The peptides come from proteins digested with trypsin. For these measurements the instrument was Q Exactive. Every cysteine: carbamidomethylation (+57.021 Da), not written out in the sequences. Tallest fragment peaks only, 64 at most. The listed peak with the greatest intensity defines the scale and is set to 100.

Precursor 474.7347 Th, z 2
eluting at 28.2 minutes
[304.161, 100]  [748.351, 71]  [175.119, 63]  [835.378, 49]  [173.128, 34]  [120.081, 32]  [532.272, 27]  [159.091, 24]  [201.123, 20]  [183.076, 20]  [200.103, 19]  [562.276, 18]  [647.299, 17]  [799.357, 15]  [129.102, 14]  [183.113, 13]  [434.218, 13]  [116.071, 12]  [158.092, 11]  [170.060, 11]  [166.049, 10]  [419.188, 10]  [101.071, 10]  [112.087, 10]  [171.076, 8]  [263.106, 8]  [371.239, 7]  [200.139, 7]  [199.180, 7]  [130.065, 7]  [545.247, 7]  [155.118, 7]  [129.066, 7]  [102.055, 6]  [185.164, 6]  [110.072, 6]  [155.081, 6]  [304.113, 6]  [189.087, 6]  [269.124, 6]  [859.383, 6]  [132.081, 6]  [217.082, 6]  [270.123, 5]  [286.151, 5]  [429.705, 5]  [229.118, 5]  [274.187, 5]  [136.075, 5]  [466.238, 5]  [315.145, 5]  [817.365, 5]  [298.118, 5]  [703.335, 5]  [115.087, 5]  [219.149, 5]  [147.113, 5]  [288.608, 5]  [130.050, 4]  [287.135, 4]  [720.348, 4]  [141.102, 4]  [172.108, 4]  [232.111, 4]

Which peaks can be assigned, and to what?
y1 (175.119), y2 (304.161), y3 (419.188), y4 (532.272), y5 (647.299), y6 (748.351), y7 (835.378), b2 (201.123), y1-NH3 (158.092), y2-H2O (286.151), y2-NH3 (287.135), y5-H2O^2 (315.145), y7-H2O (817.365), b2-H2O (183.113), a2 (173.128), int ST-H2O (171.076), int ST (189.087), int TD (217.082), int DL (229.118), int STD (304.113), immonium E (102.055), immonium R-NH3 (112.087)

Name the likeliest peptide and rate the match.
ISTDLDER, 0.99

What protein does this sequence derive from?
Phenylalanine--tRNA ligase alpha subunit (pheS, Q31LH5), residues 75 to 82; the same sequence is also encoded elsewhere (other genes: 1).